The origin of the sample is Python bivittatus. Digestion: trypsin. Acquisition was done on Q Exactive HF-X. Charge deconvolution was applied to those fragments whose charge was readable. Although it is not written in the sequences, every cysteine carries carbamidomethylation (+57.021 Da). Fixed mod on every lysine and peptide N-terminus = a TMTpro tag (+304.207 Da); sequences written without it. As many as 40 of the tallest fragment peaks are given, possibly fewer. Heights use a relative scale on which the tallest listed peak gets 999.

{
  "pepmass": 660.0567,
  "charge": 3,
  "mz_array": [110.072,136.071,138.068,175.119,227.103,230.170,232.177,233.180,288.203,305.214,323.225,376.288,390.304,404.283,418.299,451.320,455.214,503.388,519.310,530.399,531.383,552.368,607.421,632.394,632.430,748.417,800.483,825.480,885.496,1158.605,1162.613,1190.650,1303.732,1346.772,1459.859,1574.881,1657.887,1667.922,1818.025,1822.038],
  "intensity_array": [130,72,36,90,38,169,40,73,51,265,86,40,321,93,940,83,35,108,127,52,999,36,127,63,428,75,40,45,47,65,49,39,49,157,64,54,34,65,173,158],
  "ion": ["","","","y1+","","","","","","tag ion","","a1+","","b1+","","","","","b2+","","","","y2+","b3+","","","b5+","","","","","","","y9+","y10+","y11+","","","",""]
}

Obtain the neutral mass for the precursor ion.
1977.148 Da, calculated as (m/z − 1.00728) × 3.

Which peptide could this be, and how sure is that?
1. VDLPALSQQDKR [very high]

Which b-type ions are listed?
b1, b2, b3 and b5.

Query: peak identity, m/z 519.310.
m/z: 519.310 | Ion: b2+ | Description: the first 2 residues (VD), charge 1+

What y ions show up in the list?
y1, y2, y9, y10 and y11.